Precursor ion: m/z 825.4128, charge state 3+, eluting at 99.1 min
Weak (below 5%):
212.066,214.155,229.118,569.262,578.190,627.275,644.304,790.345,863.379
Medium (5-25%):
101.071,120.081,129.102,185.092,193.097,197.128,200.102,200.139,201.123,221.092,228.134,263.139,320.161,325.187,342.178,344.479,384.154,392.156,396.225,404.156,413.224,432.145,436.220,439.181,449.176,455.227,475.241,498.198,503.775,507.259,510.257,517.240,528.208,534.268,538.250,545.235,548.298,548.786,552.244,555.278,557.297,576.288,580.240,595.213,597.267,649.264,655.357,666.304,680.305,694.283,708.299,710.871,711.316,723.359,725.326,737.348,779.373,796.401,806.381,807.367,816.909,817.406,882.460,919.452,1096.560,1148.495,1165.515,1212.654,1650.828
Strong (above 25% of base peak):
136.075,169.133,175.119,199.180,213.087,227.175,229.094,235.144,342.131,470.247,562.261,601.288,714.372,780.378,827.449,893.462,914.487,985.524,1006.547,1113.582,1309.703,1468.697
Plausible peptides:
  VYGYNNIPDEPVQASLIMGTHR (very high, 99%)
Elemental formula: C109H168N30O34S; Monoisotopic mass: 2473.2060 Da; Error: +4.3 ppm; Share of listed intensity explained: 71%; Bonds covered: 16 of 21; Precursor neutral mass: 2473.217 Da; Stretches of unproven order: V1-Y2, Y4-N5, P8-E10, T20-H21
Peak labels:
mz,ion
101.071,Imm-Q
136.075,Imm-Y
169.133,PV-CO internal
175.119,y(1)
185.092,PD-CO internal
193.097,YG-CO internal
197.128,PV internal
199.180,LI-CO internal
200.102,QA internal
200.139,NI-CO internal
201.123,SL internal
213.087,PD internal
221.092,YG internal
227.175,LI internal
228.134,NI internal
229.094,NN internal
235.144,a(2)
263.139,b(2)
320.161,b(3)
325.187,NIP internal
342.131,PDE internal
342.178,NNI internal
384.154,YGY internal
392.156,YNN internal
396.225,PVQA internal
413.224,y(3)
439.181,PDEP internal
449.176,GYNN internal
470.247,y(4)
498.198,YGYN internal
538.250,PDEPV internal
548.786,y(10)-NH3++
557.297,y(10)++
580.240,b(5)-NH3
597.267,b(5)
601.288,y(5)
655.357,y(12)++
694.283,b(6)-NH3
710.871,y(13)-H2O++
711.316,b(6)
714.372,y(6)
806.381,b(7)-H2O
807.367,b(7)-NH3
816.909,y(15)-H2O++
817.406,y(15)-NH3++
827.449,y(7)
882.460,y(16)++
914.487,y(8)
985.524,y(9)
1096.560,y(10)-NH3
1113.582,y(10)
1148.495,b(10)-NH3
1165.515,b(10)
1212.654,y(11)
1309.703,y(12)
1650.828,y(15)

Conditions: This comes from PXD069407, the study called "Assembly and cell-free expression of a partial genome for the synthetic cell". Experimental condition: material: cell-free expression reaction (PURE system); time: 16 h at 37 °C; extract: tryptic digest. Digestion of the proteins employed trypsin. Source instrument: Q Exactive.